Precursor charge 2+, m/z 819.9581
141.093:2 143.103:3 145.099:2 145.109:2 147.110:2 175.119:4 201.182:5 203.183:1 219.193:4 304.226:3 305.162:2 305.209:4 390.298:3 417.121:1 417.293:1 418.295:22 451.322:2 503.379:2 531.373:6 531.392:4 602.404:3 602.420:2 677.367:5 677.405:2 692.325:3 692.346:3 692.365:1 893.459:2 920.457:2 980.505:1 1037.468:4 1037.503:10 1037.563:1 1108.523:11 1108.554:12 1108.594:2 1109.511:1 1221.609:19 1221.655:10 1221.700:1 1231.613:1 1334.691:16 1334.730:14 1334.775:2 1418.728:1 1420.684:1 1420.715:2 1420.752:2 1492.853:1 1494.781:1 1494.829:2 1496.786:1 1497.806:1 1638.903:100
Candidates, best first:
  [+304.2054]-LIAGSSEGGAAVFR, 90%
Mods: an iTRAQ 8-plex tag on the N-terminus
Calculated monoisotopic mass: 1637.9044 Da
Mass error: -1.7 ppm
Share of listed intensity explained: 61%
Assignments: 175.119: y1; 305.162: y2-NH3; 305.209: whole tag; 390.298: a1; 418.295: b1; 503.379: a2; 531.373: b2; 602.420: b3; 677.367: y7; 893.459: y9; 1037.503: y11; 1108.523: y12; 1221.609: y13; 1638.903: precursor

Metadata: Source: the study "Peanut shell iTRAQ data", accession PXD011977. Species: Arachis hypogaea. The protein sample was treated with trypsin for digestion. The experiment used TripleTOF 5600 as its mass spectrometer.